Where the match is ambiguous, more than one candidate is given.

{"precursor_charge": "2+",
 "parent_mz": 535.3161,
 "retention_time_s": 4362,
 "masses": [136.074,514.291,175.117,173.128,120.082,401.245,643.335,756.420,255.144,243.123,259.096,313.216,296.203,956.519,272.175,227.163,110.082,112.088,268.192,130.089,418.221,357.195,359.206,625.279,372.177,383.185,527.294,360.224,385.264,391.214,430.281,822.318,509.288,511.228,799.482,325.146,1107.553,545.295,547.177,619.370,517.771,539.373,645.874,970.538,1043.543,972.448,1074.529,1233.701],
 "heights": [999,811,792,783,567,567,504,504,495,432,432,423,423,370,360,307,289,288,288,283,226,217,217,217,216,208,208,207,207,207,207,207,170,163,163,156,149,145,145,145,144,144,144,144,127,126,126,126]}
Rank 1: LSLLEEIPR (secure)
Formula: C48H84N12O15
Matched intensity: 31%
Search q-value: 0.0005
Protein's organism: Corynebacterium glutamicum
Observed mass: 1068.618 Da
Order taken from the database: S2-L3, E6-I7
Fragment ions: 173.128: a2, 175.117: y1, 255.144: y2-NH3, 272.175: y2, 514.291: y4, 643.335: y5, 756.420: y6, 956.519: y8

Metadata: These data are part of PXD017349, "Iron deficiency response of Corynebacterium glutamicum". Source species: Corynebacterium glutamicum ATCC 13032. Protein cleavage by trypsin. Acquisition instrument: TripleTOF 6600.